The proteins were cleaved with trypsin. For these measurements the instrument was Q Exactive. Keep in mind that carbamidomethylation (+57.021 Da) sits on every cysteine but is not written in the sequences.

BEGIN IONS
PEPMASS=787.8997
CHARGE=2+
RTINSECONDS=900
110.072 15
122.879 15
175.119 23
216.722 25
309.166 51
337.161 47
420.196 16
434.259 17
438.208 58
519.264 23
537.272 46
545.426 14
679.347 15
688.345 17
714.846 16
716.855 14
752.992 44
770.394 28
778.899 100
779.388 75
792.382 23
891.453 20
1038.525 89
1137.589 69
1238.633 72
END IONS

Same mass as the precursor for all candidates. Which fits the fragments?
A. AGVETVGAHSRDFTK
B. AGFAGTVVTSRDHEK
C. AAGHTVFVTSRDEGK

C
b and y ions matched to peaks: 1 for A, 2 for B and 11 for C.

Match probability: 99%
Labelled peaks: 110.072 = imm H | 309.166 = a4 | 337.161 = b4 | 420.196 = b5-H2O | 438.208 = b5 | 519.264 = b6-H2O | 537.272 = b6 | 679.347 = y12-H2O++ | 688.345 = y12++ | 714.846 = b14++ | 716.855 = y13++ | 778.899 = prec-H2O++ | 779.388 = prec-NH3++ | 792.382 = y7 | 891.453 = y8 | 1038.525 = y9 | 1137.589 = y10 | 1238.633 = y11